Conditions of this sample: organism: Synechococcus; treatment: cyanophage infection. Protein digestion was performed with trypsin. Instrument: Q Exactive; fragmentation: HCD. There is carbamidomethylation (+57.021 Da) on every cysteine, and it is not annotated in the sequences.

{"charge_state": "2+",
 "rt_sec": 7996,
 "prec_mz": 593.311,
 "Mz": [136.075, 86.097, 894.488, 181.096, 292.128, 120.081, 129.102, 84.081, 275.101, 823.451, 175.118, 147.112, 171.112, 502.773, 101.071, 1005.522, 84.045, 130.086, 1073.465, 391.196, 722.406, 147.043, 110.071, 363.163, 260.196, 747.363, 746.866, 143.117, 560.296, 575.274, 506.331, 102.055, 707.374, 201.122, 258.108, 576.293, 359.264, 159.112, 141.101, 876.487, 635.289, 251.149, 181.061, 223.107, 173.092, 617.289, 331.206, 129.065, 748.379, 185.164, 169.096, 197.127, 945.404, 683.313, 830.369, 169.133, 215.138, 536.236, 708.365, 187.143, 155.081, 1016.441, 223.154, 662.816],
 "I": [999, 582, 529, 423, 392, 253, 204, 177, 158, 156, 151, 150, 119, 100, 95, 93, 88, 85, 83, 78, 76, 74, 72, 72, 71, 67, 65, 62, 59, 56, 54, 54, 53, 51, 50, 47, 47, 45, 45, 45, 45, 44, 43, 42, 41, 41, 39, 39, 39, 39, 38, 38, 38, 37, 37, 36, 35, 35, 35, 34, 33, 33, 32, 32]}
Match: YQATSEFVIK
Estimated probability: 99%
PTMs: none
Elemental formula: C55H84N12O17
Intensity explained: 65%
Bond coverage: 7 of 9
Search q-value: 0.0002
Measured neutral mass: 1184.607 Da
Stretches of unproven order: Y1-Q2, S5-E6
Fragment matches:
m/z 84.05: Imm-E-H2O
m/z 84.08: Imm-K-NH3
m/z 86.10: Imm-L/I
m/z 101.07: Imm-Q
m/z 102.06: Imm-E
m/z 120.08: Imm-F
m/z 129.10: y1-H2O
m/z 130.09: y1-NH3
m/z 136.08: Imm-Y
m/z 147.11: y1
m/z 155.08: internal AT-H2O
m/z 173.09: internal AT
m/z 260.20: y2
m/z 275.10: b2-NH3
m/z 292.13: b2
m/z 359.26: y3
m/z 363.16: b3
m/z 502.77: y9-H2O^2
m/z 506.33: y4
m/z 722.41: y6
m/z 823.45: y7
m/z 876.49: y8-H2O
m/z 894.49: y8
m/z 1005.52: y9-NH3